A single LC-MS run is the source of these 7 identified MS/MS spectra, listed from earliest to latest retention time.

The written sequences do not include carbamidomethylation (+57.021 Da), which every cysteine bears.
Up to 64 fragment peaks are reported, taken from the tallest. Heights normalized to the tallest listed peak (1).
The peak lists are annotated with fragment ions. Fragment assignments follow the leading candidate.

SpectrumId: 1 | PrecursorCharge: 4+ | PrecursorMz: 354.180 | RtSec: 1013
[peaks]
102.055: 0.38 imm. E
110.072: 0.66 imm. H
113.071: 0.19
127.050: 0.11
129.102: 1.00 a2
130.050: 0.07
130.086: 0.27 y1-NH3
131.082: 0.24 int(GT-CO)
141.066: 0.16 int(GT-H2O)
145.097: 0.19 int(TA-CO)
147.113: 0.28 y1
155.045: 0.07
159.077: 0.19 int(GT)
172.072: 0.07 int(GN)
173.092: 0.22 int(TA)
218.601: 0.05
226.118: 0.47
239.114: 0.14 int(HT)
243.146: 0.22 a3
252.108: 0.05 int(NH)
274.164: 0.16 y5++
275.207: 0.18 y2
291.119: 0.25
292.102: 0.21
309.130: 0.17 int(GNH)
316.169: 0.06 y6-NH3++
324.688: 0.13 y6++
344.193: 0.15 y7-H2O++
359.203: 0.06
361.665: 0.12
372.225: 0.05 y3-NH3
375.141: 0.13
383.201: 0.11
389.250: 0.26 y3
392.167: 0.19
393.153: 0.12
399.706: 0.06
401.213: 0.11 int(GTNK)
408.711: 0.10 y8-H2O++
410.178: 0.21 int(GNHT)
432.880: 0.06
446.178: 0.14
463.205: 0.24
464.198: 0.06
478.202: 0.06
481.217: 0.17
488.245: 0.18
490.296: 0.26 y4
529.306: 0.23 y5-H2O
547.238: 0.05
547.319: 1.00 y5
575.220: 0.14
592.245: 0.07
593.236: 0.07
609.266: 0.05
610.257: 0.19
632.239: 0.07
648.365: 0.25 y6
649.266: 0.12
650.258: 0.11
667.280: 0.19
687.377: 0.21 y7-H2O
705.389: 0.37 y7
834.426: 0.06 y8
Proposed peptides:
#1 VGNHTAEGTGTNKK (0.99)
PTMs: none
Bonds covered: 8 of 13
Precursor neutral mass: 1412.691 Da

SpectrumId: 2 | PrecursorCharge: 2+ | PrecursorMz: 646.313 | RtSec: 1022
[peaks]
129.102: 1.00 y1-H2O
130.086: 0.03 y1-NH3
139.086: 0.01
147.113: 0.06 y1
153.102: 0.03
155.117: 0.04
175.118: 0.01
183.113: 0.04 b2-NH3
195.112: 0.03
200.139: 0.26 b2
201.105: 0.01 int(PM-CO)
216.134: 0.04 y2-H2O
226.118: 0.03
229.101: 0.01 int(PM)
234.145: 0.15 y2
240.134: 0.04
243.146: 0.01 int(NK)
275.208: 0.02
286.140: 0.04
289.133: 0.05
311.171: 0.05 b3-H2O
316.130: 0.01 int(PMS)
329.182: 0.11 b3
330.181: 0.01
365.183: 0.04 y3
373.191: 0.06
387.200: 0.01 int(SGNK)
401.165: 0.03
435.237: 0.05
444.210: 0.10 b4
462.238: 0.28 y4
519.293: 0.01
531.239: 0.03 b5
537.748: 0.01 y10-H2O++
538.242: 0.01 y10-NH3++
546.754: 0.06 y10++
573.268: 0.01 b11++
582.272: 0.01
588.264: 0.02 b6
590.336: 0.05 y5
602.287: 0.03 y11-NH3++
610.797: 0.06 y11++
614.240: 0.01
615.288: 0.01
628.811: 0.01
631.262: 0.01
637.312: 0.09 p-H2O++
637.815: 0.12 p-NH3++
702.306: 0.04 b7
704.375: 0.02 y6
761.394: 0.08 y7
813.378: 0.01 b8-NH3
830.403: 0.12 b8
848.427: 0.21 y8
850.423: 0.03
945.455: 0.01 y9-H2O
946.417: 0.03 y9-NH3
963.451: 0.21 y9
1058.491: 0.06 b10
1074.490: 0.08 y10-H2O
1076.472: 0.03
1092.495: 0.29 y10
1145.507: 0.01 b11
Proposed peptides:
#1 AKEDSGNKPMSK (0.90)
PTMs: none
Bonds covered: 11 of 11
Precursor neutral mass: 1290.611 Da

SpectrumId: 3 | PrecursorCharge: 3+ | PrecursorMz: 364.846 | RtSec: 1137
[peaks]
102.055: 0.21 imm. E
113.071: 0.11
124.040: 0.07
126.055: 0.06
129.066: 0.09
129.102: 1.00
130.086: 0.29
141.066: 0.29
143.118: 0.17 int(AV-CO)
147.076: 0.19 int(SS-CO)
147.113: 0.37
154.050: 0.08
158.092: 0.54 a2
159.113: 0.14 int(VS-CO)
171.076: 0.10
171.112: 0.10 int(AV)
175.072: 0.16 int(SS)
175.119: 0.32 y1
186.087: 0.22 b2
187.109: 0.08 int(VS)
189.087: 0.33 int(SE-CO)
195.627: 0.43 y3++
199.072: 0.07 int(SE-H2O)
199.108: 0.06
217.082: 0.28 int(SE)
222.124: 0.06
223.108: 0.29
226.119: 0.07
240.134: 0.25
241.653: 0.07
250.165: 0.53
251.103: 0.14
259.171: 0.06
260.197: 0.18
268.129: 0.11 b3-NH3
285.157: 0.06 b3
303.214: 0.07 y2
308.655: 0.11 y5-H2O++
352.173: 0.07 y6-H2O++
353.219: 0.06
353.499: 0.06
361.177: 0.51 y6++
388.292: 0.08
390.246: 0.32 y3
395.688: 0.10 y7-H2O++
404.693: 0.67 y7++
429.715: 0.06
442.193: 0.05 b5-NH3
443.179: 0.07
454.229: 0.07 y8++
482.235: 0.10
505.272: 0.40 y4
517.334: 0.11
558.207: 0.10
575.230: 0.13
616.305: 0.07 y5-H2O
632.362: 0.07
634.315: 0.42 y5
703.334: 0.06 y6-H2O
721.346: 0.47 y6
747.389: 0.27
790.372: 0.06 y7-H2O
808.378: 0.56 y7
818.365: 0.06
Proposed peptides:
#1 NAVSSEDSKR (0.99)
PTMs: none
Bonds covered: 8 of 9
Precursor neutral mass: 1091.516 Da
Probably co-isolated: KSEDDEKLK/3 at m/z 364.52, with y1 147.11, y2 260.20, y3 388.29, y4 517.33, b5 575.23, y5 632.36, y6 747.39

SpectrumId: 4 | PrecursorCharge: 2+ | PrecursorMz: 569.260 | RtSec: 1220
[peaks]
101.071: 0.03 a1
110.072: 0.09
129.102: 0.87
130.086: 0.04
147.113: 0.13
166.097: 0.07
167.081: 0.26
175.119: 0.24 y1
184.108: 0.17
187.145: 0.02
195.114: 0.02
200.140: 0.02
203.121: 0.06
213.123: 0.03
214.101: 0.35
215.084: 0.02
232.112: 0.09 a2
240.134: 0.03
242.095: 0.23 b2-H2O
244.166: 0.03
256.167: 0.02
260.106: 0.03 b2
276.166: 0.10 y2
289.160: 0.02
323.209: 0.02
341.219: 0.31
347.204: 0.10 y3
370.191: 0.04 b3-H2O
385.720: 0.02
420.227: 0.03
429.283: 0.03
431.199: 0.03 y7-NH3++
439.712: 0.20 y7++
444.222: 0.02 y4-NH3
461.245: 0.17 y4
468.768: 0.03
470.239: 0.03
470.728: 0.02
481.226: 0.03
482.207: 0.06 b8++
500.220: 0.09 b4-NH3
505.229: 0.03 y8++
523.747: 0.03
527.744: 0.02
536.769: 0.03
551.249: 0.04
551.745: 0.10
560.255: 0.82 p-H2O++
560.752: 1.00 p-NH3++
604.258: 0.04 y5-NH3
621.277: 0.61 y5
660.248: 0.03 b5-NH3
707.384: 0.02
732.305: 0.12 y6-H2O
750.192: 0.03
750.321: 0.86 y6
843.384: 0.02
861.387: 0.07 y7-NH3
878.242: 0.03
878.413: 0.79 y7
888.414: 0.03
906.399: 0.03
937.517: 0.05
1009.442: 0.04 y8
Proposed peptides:
#1 QMKECNATR (0.99)
PTMs: only the fixed ones
Bonds covered: 8 of 8
Precursor neutral mass: 1136.505 Da

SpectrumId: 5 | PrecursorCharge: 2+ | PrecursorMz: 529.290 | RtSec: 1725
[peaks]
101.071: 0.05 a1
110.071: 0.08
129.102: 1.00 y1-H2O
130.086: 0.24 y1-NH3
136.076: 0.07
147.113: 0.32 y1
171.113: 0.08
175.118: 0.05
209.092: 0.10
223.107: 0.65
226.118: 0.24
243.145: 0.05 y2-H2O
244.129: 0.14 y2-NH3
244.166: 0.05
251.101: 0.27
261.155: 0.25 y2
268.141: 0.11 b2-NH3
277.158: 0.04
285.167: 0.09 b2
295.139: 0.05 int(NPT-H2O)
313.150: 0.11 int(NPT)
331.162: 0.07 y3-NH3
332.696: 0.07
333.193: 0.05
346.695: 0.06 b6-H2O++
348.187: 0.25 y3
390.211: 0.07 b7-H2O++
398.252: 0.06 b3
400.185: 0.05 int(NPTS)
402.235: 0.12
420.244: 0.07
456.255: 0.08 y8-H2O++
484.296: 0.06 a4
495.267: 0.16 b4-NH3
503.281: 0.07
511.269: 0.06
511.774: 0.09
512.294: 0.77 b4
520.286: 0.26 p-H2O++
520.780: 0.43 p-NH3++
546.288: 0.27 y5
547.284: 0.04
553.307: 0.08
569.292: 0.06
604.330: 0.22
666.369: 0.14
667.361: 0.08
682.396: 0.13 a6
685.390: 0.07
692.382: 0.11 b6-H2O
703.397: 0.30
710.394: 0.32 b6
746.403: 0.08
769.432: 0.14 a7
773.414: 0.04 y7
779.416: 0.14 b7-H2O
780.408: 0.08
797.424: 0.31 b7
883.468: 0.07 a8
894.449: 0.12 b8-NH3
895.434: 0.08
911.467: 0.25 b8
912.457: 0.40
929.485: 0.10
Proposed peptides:
#1 QRLNPTSNK (0.99)
PTMs: none
Bonds covered: 6 of 8
Precursor neutral mass: 1056.565 Da

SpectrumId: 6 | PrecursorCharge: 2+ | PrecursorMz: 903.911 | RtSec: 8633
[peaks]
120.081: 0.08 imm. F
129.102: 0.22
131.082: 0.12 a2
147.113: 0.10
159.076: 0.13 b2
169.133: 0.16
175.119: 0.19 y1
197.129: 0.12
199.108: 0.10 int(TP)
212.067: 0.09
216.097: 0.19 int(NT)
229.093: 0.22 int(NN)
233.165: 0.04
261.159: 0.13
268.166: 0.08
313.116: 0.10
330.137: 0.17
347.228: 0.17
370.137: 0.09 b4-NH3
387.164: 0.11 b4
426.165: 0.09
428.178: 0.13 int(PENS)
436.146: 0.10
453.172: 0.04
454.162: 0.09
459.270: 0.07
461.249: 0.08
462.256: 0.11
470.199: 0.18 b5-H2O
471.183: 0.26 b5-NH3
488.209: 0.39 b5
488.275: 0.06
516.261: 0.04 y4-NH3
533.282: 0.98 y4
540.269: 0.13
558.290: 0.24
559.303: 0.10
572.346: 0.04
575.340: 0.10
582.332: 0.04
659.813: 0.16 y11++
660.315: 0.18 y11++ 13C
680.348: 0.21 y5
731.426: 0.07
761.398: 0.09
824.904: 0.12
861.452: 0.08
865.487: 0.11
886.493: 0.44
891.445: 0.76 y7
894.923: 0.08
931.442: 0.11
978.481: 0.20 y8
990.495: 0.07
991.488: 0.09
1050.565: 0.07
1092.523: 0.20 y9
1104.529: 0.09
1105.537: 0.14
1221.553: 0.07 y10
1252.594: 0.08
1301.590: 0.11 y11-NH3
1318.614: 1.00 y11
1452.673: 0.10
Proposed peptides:
#1 SANNTPENSPNFPNFR picked at isotope +1 (0.90)
PTMs: none
Bonds covered: 10 of 15
Precursor neutral mass: 1805.807 Da (M+1 peak)

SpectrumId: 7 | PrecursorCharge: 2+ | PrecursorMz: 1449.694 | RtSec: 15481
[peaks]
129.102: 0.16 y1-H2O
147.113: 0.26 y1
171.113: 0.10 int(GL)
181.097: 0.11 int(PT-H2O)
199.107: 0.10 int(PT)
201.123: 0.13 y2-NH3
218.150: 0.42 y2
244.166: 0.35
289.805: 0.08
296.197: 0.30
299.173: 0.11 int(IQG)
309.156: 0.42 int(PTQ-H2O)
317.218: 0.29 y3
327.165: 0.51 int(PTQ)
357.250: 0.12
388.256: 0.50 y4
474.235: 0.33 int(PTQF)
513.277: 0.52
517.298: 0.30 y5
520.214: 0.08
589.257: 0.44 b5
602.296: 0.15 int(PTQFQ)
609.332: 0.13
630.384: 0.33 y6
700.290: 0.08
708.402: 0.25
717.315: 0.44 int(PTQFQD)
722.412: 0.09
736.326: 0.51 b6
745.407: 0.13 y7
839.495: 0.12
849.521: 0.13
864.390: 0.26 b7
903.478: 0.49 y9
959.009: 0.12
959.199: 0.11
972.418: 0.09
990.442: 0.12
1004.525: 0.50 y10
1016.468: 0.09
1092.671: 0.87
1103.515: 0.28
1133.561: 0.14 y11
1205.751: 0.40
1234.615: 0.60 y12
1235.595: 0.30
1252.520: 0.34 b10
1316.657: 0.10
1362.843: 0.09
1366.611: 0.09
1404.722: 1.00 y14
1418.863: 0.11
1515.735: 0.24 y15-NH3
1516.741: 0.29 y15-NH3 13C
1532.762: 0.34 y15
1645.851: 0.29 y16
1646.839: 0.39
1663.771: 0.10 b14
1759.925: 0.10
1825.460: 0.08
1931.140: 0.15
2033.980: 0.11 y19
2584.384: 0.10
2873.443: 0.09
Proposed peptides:
#1 FDPTQFQDCIIQGLTETGTDLEAVAK picked at isotope +1 (0.90)
PTMs: only the fixed ones
Bonds covered: 17 of 25
Precursor neutral mass: 2897.373 Da (M+1 peak)

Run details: Sample from Homo sapiens. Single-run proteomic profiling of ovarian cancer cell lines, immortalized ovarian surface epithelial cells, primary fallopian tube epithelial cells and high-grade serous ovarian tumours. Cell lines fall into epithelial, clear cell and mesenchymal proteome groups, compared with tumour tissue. Sample details: material: cell line; strain: PEO4. Digestion enzyme: trypsin. Fragmentation technique: HCD.